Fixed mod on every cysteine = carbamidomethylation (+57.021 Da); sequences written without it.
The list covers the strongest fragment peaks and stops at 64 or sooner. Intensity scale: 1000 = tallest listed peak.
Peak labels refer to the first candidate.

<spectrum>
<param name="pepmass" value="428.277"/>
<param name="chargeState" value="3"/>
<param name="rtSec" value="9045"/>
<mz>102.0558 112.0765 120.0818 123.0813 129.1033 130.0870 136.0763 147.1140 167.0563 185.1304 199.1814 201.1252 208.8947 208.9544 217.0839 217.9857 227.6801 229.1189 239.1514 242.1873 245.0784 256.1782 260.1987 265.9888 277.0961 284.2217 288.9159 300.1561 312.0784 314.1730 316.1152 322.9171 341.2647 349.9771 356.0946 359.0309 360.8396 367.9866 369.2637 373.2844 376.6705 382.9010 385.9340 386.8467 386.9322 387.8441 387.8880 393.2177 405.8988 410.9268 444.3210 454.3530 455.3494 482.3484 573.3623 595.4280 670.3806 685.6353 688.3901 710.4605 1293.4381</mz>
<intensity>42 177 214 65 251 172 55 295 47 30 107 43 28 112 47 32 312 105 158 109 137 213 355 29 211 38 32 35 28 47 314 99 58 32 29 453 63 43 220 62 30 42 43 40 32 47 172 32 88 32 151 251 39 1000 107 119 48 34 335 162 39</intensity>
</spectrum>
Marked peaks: {"b4": 482.3484, "y2": 260.1987, "y6": 688.3901, "DEA internal": 316.1152, "y1": 147.1140, "y1-H2O": 129.1033, "a4": 454.3530, "b3": 369.2637, "b2-NH3(2+)": 120.0818, "b2": 256.1782, "y1-NH3": 130.0870, "b6": 710.4605, "b2-NH3": 239.1514, "y4": 444.3210, "DE internal": 245.0784, "b5": 595.4280, "y2-H2O": 242.1873, "y5": 573.3623, "ID internal": 229.1189, "y3": 373.2844, "a3": 341.2647, "y6-H2O": 670.3806, "DE-CO internal": 217.0839, "EAI internal": 314.1730, "ID-CO internal": 201.1252, "imm. E": 102.0558, "AI internal": 185.1304}
Match: VRLLIDEAILK
Match confidence: confident, 99%
Molecular formula: C59H107N15O16 | Cleavages seen: 9 of 10 | From protein: Serine--tRNA ligase, cytoplasmic (SARS1, P49591) | Protein positions: 106-116 | Measured neutral mass: 1281.809 Da | Residues the ladder does not order: V1-R2

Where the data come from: Source organism: Homo sapiens. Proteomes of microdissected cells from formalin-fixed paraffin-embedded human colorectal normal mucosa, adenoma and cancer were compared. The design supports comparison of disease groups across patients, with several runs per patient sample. Protein digestion was performed with trypsin. Which fragmentation method? HCD.